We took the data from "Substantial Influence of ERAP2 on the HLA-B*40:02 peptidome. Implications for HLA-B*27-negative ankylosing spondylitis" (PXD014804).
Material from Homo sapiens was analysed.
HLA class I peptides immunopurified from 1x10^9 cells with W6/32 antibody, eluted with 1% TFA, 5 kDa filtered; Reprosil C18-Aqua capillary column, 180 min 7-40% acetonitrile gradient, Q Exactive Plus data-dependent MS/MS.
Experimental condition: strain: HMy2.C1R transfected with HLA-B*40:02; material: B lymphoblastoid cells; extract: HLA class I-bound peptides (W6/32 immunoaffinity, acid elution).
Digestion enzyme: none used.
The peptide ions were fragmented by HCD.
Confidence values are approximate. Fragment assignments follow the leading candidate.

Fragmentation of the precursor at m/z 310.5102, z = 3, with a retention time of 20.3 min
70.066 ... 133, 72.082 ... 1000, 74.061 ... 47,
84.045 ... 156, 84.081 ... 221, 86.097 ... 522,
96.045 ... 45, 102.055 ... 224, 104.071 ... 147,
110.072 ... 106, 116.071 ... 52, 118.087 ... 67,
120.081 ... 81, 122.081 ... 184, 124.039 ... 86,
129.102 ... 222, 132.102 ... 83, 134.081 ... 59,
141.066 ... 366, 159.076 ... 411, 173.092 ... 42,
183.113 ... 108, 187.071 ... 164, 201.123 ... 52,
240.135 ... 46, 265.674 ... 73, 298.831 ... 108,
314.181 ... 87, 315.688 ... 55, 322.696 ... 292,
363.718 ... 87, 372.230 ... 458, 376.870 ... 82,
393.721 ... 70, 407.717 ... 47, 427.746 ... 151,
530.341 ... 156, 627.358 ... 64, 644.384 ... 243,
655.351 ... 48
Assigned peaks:
immonium V	72.082
immonium E-H2O	84.045
immonium K-NH3	84.081
immonium L/I	86.097
immonium E	102.055
y1+	132.102
a2+	159.076
b2+	187.071
y5++	265.674
y6-NH3++	314.181
y6++	322.696
y7-NH3++	363.718
y7++	372.230
y8-H2O++	427.746
y5+	530.341
y6-NH3+	627.358
y6+	644.384
Putative IDs:
1. GEVNGRKGL (almost certain, 99%)
Monoisotopic mass: 928.5090 Da
Precursor error: -0.3 ppm
Explained intensity: 66%
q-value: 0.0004
Source protein: Crk-like protein (CRKL, P46109)
Protein's organism: Homo sapiens
Neutral mass: 928.509 Da
Order taken from the database: G1-E2, G5-G8